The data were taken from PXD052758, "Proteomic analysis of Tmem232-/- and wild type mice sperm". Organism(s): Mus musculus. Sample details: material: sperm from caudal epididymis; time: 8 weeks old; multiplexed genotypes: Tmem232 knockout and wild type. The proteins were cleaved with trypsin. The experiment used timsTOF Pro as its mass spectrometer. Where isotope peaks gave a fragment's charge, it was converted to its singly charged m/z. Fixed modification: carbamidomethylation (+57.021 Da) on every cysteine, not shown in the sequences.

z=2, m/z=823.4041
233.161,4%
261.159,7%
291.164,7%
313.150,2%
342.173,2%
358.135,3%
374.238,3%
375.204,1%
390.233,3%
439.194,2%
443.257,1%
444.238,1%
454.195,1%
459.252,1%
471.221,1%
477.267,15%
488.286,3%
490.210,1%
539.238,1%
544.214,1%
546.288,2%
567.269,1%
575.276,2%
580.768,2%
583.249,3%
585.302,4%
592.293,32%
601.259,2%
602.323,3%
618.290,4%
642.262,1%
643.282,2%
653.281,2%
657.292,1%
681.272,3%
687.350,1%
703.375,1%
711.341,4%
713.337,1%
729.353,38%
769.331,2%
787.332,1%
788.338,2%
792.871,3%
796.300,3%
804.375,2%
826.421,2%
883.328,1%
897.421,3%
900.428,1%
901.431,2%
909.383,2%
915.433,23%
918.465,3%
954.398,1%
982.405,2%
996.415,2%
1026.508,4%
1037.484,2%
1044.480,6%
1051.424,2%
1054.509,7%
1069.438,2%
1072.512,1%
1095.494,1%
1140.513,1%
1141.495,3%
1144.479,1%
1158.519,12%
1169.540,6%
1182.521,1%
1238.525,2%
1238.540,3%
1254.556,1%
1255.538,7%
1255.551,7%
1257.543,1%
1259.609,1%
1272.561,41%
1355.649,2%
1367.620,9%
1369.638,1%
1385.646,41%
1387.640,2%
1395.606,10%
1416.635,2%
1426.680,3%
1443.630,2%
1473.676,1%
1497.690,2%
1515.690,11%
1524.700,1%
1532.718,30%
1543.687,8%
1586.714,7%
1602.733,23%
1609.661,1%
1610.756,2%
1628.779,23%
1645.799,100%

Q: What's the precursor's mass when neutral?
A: Result 1644.794 Da; calc: (m/z − 1.00728) × 2.

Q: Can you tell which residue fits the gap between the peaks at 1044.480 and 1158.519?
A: The step is 114.039; asparagine (N) has residue mass 114.043 and matches it.

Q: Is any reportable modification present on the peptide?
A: Yes. Mods: deamidation on N9.

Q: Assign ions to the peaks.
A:
ion	m/z
a2	233.161
b2	261.159
y3	291.164
internal-NNE	358.135
b3	374.238
internal-FIN	375.204
y4	390.233
internal-HN[Deamidated]SV	439.194
y5-H2O	459.252
internal-INNE	471.221
y5	477.267
b4	488.286
internal-NNEW	544.214
b5-NH3	585.302
y6	592.293
b5	602.323
y7-H2O	711.341
y7	729.353
y8-H2O	897.421
b7-NH3	900.428
y8	915.433
a8	1026.508
b8-NH3	1037.484
y9	1044.480
b8	1054.509
y10-H2O	1140.513
y10-NH3	1141.495
y10	1158.519
b9	1169.540
y11-H2O	1254.556
y11-NH3	1255.538
y11	1272.561
b11	1355.649
y12-H2O	1367.620
y12	1385.646
y13-NH3	1515.690
y13	1532.718
p	1645.799

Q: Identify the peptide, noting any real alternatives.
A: IFINNEWHN[Deamidated]SVSGK
ID confidence: 0.99
Other contenders: none in contention